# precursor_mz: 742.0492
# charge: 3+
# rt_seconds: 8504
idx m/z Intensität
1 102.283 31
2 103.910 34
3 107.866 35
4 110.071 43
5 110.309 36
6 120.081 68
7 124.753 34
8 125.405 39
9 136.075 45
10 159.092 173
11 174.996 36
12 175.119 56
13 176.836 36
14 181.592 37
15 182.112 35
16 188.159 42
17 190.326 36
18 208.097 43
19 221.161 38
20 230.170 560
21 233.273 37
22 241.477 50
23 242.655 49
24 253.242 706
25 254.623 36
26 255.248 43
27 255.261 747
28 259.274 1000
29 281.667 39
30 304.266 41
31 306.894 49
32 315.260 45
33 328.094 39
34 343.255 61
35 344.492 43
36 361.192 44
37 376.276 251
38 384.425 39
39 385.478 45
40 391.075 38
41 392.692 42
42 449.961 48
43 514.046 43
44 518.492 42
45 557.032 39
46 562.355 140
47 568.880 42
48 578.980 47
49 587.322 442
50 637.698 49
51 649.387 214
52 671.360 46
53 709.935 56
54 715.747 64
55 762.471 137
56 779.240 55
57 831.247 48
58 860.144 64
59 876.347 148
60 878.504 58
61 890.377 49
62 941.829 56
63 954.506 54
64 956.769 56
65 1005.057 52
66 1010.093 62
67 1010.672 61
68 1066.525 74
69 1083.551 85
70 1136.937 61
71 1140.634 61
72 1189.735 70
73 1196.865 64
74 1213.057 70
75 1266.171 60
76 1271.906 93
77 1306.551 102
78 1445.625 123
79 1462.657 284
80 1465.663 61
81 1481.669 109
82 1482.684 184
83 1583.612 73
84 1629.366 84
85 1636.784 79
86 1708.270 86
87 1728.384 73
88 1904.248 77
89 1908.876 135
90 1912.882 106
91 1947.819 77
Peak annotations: 376.276 = y1 +K(tmt); 562.355 = y2 +W; 649.387 = y3 +S; 762.471 = y4 +L; 343.255 = b1 +(tmt)-I; 587.322 = b3 +ED; 1462.657 = b10; 954.506 = b6-NH3; 1083.551 = b7-NH3; 315.260 = a1; 159.092 = imm. W; 230.170 = whole tag
First choice: (tmt)-IEDLRDEC(cam)SDLSWK(tmt)
Estimated confidence: strong, 90%
Lower-ranked matches: -
PTMs: a TMT 6/10/11-plex tag on the N-terminus, carbamidomethylation on C8 and a TMT 6/10/11-plex tag on K14
Chemical formula: C90[13C]8H156N22[15N]2O32S
Monoisotopic mass: 2223.1247 Da
Mass error: +0.5 ppm
Share of listed intensity explained: 26%
Backbone bonds with an ion: 6 of 13
From protein: VWFA domain-containing protein (MGAL_10B018349, A0A8B6BZC7)
Protein positions: 728-741
Taxon: Mytilus galloprovincialis

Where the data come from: Species of origin: Mytilus galloprovincialis. The sample: run type: fraction series; material: gills; mixed conditions: control, solvent control (acetone) and TDCPP 10 µg/L at 7 and 28 days; extract: high pH reversed-phase peptide fraction; fraction: fraction 4. The protein sample was treated with trypsin for digestion. Spectra were acquired on LTQ Orbitrap Elite.